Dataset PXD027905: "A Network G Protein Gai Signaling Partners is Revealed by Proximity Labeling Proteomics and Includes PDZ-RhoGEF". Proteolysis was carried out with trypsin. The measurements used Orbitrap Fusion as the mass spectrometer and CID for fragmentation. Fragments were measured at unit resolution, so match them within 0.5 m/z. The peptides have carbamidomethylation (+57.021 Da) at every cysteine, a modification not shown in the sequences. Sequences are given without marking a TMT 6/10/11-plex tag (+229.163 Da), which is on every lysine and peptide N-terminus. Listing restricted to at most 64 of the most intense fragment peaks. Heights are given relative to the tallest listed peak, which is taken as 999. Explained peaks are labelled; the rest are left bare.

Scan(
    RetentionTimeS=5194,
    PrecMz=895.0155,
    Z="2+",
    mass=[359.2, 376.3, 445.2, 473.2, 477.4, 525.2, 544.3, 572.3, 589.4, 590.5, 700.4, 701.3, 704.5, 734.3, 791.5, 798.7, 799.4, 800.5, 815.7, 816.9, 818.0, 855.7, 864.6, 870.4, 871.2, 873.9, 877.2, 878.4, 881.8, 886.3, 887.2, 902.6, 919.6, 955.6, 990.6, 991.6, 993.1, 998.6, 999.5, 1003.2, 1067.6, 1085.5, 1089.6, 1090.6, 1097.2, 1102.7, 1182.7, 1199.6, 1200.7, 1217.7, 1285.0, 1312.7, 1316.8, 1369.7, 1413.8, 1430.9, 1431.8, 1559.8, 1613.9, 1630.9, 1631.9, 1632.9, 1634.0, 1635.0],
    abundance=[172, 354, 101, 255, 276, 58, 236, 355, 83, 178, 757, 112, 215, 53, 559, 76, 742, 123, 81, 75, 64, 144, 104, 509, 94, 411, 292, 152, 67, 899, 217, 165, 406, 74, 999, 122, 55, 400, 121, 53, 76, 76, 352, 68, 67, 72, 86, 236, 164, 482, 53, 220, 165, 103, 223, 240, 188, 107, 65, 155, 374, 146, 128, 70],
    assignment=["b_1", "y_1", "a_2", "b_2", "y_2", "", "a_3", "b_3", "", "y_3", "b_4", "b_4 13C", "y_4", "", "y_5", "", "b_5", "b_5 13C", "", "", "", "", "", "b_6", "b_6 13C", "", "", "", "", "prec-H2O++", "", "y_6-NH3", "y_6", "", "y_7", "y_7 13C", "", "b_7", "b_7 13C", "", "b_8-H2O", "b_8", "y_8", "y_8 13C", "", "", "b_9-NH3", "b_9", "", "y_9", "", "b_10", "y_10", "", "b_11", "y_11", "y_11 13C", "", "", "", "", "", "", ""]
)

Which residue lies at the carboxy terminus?
Lysine, K.

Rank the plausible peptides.
ENVQVAQSNLTK, 99%